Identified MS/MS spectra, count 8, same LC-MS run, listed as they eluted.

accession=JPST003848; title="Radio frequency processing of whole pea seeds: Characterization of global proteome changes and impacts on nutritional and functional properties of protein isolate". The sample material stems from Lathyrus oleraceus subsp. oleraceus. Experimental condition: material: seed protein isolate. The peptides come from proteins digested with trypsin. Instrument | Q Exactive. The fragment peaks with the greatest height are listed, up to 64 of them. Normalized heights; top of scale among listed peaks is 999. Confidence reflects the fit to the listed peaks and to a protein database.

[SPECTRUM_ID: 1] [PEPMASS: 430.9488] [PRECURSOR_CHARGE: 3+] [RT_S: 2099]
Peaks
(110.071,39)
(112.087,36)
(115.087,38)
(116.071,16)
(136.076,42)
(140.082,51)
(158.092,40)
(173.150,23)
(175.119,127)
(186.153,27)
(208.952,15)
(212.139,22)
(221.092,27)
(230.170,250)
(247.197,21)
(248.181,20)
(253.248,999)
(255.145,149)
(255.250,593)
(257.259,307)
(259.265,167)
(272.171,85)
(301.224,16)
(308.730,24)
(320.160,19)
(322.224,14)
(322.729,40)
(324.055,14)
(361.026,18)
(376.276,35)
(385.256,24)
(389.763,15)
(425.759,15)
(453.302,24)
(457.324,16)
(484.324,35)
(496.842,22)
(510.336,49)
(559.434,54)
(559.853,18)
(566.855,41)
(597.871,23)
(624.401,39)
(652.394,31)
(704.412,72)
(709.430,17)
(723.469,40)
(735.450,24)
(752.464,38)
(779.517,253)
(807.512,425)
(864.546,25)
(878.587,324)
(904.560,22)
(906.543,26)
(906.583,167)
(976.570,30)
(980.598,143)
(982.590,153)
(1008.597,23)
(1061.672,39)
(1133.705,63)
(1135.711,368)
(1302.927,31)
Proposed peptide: [+229.1629]-K[+229.1629]GYVLPR
How sure: 99%
Peak annotations:
Imm-R-17 112.087
Imm-Y 136.076
y1-17 158.092
y1 175.119
tag ion 230.170
y2-17 255.145
y2 272.171
internal-GYV 320.160
b2(2+) 322.729
y3 385.256
y4 484.324
b5(2+) 510.336
a1 559.434
y6 704.412
a3 779.517
b3 807.512
a4 878.587
b4 906.583

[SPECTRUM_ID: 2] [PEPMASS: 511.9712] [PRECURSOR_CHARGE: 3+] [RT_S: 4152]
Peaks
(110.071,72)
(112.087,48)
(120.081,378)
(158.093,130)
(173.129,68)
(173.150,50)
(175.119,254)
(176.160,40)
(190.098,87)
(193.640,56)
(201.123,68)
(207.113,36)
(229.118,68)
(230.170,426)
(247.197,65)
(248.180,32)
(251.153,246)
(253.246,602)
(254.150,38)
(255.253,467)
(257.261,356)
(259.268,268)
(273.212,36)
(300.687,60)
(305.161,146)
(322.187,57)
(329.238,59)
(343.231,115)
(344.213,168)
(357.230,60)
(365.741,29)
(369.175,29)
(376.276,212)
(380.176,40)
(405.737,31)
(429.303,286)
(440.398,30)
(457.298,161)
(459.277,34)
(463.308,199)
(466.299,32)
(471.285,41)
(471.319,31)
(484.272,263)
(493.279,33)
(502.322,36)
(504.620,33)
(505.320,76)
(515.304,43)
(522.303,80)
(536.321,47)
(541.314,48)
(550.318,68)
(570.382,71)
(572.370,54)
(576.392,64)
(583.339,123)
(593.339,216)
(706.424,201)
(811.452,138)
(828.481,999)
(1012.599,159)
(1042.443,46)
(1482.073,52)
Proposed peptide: [+229.1629]-RDVLDIASIFR
How sure: 99%
From protein: ACT domain-containing protein (KIW84_071645, A0A9D4ZTD7)
Protein positions: 401-411
Protein's organism: Pisum sativum
Peak annotations:
Imm-R-17 112.087
Imm-F 120.081
y1-17 158.093
internal-SI-28 173.129
y1 175.119
b1(2+) 193.640
internal-SI 201.123
internal-LD 229.118
tag ion 230.170
b2(2+) 251.153
b3(2+) 300.687
y2-17 305.161
y2 322.187
b4(2+) 357.230
b5-18(2+) 405.737
b6(2+) 471.285
b2-17 484.272
y4 522.303
b8-18(2+) 541.314
b8(2+) 550.318
a3 572.370
b3-17 583.339
y5 593.339
y6 706.424
b5-17 811.452
b5 828.481
b7 1012.599

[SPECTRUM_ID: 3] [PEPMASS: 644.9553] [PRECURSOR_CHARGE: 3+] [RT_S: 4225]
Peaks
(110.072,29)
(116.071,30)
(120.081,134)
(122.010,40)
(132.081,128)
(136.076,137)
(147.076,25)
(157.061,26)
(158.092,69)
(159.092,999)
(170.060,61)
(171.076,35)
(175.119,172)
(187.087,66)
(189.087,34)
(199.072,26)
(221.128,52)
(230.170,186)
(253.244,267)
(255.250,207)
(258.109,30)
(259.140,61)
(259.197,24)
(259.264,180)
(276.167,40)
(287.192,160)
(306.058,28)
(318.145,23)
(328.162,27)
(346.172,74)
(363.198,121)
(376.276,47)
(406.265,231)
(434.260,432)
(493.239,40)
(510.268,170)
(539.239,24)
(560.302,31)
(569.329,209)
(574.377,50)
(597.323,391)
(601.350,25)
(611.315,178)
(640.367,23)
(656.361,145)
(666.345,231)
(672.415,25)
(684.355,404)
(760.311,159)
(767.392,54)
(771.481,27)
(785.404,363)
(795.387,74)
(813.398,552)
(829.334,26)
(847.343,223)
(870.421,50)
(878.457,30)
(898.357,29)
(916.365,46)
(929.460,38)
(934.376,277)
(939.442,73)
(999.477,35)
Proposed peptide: [+229.1629]-GFYSEWSSC[+45.9877]TFSTR
How sure: 90%
From protein: Poly [ADP-ribose] polymerase (KIW84_074439, A0A9D4VTX5)
Protein positions: 130-143
Protein's organism: Pisum sativum
Peak annotations:
Imm-F 120.081
Imm-Y 136.076
y1-17 158.092
Imm-W 159.092
internal-ST-18 171.076
y1 175.119
internal-ST 189.087
tag ion 230.170
y2-17 259.140
a1 259.197
y2 276.167
b1 287.192
y3-17 346.172
y3 363.198
a2 406.265
b2 434.260
y4-17 493.239
y4 510.268
a3 569.329
b3 597.323
y5 611.315
a4 656.361
b4-18 666.345
b4 684.355
y6 760.311
a5 785.404
b5-18 795.387
b5 813.398
y7-18 829.334
y7 847.343
y8-18 916.365
y8 934.376
b6 999.477

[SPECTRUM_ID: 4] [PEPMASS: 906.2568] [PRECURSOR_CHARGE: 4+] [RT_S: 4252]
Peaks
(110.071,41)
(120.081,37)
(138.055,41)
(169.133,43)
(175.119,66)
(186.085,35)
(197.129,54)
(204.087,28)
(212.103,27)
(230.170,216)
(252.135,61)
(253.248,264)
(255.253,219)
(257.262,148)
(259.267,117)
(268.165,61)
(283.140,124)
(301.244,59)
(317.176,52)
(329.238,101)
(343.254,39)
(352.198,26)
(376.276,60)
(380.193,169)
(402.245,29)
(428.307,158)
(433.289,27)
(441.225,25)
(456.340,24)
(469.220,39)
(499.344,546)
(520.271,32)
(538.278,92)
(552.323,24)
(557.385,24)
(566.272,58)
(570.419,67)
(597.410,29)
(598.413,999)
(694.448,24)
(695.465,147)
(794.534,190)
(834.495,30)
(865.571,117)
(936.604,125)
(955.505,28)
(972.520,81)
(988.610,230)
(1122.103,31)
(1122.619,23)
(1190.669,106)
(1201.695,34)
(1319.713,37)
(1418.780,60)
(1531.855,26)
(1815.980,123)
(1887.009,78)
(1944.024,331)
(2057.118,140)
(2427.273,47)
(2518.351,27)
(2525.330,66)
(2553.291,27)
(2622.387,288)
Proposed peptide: [+229.1629]-VVAVPVAAPPGQWIGAGGSM[+15.9949]IVESDK[+229.1629]QTGAVR
How sure: 98%
From protein: CBS domain-containing protein (KIW84_058323, A0A9D4X4N2)
Protein positions: 58-89
Protein's organism: Pisum sativum
Peak annotations:
internal-VP-28 169.133
y1 175.119
internal-VP 197.129
tag ion 230.170
internal-PPG 252.135
internal-AVP 268.165
internal-PGQ 283.140
a1 301.244
b1 329.238
internal-PPGQ 380.193
y4 402.245
b2 428.307
internal-PGQW 469.220
b3 499.344
y8(2+) 552.323
internal-PPGQW 566.272
a4 570.419
b4 598.413
b5 695.465
b6 794.534
b7 865.571
b8 936.604
y7 988.610
y9 1190.669
y10 1319.713
y11 1418.780
y12 1531.855
y16-64 1815.980
y17-64 1887.009
y18-64 1944.024
y19-64 2057.118
y23-64 2525.330
y24-64 2622.387

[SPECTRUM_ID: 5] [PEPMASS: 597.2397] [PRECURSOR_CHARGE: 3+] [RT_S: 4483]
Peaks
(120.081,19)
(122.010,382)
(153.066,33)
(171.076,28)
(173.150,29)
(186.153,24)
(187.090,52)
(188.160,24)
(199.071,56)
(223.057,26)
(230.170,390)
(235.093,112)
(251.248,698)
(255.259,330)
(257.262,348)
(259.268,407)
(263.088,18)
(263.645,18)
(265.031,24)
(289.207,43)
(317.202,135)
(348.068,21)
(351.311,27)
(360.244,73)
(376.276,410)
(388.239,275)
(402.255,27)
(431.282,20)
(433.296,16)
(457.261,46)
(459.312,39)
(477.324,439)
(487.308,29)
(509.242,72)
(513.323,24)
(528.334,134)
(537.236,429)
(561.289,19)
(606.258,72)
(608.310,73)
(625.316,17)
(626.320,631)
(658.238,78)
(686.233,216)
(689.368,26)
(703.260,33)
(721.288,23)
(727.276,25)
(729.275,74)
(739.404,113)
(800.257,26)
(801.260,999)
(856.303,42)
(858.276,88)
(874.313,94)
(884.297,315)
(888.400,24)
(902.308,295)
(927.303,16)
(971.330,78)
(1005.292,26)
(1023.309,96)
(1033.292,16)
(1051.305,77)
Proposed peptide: [+229.1629]-SAC[+45.9877]C[+45.9877]DTC[+45.9877]LC[+45.9877]TK[+229.1629]
How sure: 90%
Peak annotations:
tag ion 230.170
internal-C[+45.9877]L-28 235.093
internal-C[+45.9877]L 263.088
internal-C[+45.9877]D 265.031
a1 289.207
b1 317.202
a2 360.244
y1 376.276
b2 388.239
y2-18 459.312
y2 477.324
a3 509.242
b3 537.236
y3-18 608.310
y3 626.320
a4 658.238
b4 686.233
y4 739.404
b5 801.260
a6 874.313
b6-18 884.297
y5 888.400
b6 902.308
a7 1023.309
b7-18 1033.292
b7 1051.305

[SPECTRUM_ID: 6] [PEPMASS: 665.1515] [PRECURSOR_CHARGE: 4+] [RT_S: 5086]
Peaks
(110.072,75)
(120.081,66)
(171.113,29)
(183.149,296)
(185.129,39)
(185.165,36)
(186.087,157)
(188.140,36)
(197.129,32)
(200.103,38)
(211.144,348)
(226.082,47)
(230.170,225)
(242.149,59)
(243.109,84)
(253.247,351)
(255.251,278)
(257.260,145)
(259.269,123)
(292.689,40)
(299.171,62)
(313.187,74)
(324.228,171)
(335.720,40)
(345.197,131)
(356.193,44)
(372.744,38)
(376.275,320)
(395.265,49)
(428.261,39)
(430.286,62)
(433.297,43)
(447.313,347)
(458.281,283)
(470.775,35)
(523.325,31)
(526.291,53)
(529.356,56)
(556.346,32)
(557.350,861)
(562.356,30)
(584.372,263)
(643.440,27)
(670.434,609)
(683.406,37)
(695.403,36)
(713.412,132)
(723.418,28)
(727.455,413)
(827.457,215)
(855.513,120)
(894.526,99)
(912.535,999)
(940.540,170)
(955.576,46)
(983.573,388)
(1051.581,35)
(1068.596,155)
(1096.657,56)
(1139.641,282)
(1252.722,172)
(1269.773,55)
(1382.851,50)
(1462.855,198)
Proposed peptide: [+229.1629]-DLVLGQGALVPLLAQLNEHAK[+229.1629]
How sure: 99%
From protein: Importin subunit alpha (KIW84_064111, A0A9D5A8N7)
Protein positions: 195-215
Protein's organism: Pisum sativum
Peak annotations:
Imm-H 110.072
internal-LG 171.113
internal-PL-28 183.149
internal-AL 185.129
internal-GQ 186.087
internal-VP 197.129
internal-AQ 200.103
internal-PL 211.144
tag ion 230.170
internal-QL 242.149
internal-GQG 243.109
y3(2+) 292.689
internal-LGQ 299.171
internal-LAQ 313.187
internal-PLL 324.228
b1 345.197
internal-QLN 356.193
y1 376.275
internal-PLLA 395.265
a2 430.286
y2 447.313
b2 458.281
y6(2+) 470.775
internal-PLLAQ 523.325
y7-17(2+) 526.291
a3 529.356
b3 557.350
y3 584.372
b4 670.434
y10(2+) 683.406
y4-18 695.403
y4 713.412
y11-17(2+) 723.418
b5 727.455
y5 827.457
b6 855.513
b7-18 894.526
b7 912.535
y6 940.540
a8 955.576
b8 983.573
y7-17 1051.581
y7 1068.596
b9 1096.657
y8 1139.641
y9 1252.722
y11 1462.855

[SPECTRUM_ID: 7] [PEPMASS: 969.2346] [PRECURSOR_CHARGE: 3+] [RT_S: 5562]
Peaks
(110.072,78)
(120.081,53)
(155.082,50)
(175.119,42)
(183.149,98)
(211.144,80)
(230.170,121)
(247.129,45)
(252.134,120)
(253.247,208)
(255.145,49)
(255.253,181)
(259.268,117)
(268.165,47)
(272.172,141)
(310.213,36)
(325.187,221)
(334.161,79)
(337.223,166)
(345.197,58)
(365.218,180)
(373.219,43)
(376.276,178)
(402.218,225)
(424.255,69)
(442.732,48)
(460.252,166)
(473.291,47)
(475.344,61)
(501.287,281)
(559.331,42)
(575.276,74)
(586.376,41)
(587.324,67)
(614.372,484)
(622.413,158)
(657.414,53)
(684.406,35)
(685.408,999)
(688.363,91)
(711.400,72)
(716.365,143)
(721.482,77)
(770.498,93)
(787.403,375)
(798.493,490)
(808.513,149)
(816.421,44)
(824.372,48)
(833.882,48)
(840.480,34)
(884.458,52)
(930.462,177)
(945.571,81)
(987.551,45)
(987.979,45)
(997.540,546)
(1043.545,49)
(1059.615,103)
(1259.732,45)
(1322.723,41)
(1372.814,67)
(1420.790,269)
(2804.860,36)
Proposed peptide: [+229.1629]-DIEEAPLPINVILSINHSVFVK[+229.1629]
How sure: 99%
From protein: Variant 3, Phenylcoumaran benzylic ether reductase Betv6 (KIW84_050533, A0A9D5A9G6)
Protein positions: 253-274
Protein's organism: Pisum sativum
Peak annotations:
Imm-H 110.072
Imm-F 120.081
tag ion 230.170
internal-PIN 325.187
b1 345.197
y1 376.276
internal-PINV 424.255
y6(2+) 473.291
y2 475.344
a3 559.331
b3 587.324
y3 622.413
b4 716.365
y4 721.482
b5 787.403
y5 808.513
b6 884.458
y6 945.571
b7 997.540
y7 1059.615
y9 1259.732
y10 1372.814
b11 1420.790

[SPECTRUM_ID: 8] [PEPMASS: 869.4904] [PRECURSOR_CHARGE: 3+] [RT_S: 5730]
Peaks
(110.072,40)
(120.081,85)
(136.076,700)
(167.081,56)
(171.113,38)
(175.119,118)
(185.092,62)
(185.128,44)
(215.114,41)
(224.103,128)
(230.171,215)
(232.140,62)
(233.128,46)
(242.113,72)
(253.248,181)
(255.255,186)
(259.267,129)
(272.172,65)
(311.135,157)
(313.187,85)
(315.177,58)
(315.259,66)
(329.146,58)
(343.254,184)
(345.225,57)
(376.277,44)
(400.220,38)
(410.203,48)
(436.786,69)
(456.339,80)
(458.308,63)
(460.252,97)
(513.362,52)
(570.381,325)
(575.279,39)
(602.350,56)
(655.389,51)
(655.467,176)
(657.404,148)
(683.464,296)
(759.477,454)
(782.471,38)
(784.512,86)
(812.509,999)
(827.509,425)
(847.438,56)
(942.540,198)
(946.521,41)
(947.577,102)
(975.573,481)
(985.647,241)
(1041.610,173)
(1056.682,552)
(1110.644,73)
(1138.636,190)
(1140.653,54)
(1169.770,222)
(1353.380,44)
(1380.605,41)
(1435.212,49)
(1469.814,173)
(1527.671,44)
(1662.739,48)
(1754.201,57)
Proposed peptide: [+229.1629]-LLGGLEYYPSGSVVDGLGAAILGR
How sure: 99%
From protein: Proteasome assembly chaperone 1 (KIW84_013590, A0A9D5BKU9)
Protein positions: 168-191
Protein's organism: Pisum sativum
Peak annotations:
Imm-Y 136.076
internal-PS-18 167.081
internal-LG 171.113
y1 175.119
internal-PS 185.092
internal-AI 185.128
y2-17 215.114
internal-PSG-18 224.103
tag ion 230.171
y2 232.140
internal-PSG 242.113
internal-LGAA 313.187
a1 315.259
internal-PSGS 329.146
b1 343.254
y3 345.225
b2 456.339
y4 458.308
b3 513.362
b4 570.381
a5 655.467
y7 657.404
b5 683.464
a6 784.512
b6 812.509
y9 827.509
y10 942.540
a7 947.577
b7 975.573
y11 1041.610
a8 1110.644
b8 1138.636